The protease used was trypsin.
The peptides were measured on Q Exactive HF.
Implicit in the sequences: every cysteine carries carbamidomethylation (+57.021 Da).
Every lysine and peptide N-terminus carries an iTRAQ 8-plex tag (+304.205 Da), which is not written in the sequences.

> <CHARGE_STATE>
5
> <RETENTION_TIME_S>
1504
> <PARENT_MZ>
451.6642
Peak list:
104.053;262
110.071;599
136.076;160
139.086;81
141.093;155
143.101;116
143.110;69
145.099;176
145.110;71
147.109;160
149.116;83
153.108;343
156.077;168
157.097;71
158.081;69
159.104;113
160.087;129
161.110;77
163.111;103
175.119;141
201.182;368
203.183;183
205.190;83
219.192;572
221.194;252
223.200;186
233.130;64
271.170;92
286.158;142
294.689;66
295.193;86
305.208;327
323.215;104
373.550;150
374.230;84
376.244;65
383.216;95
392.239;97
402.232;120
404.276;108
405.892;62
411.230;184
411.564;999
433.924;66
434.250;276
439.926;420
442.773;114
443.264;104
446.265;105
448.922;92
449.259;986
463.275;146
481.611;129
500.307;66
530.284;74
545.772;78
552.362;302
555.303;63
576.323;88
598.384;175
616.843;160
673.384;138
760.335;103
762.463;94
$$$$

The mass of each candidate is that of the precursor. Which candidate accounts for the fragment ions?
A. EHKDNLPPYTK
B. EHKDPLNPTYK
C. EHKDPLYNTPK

Best fit: A
Looking at matched b and y ions, we get 9 for A, 4 for B and 3 for C.

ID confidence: strong
What each peak is:
110.071  imm(H)
136.076  imm(Y)
286.158  b(2)^2
305.208  cleaved tag
373.550  b(4)^3
411.564  b(5)^3
434.250  b(1)
446.265  y(5)-H2O^2
449.259  b(6)^3
481.611  b(7)^3
552.362  y(2)
616.843  b(5)^2
673.384  b(6)^2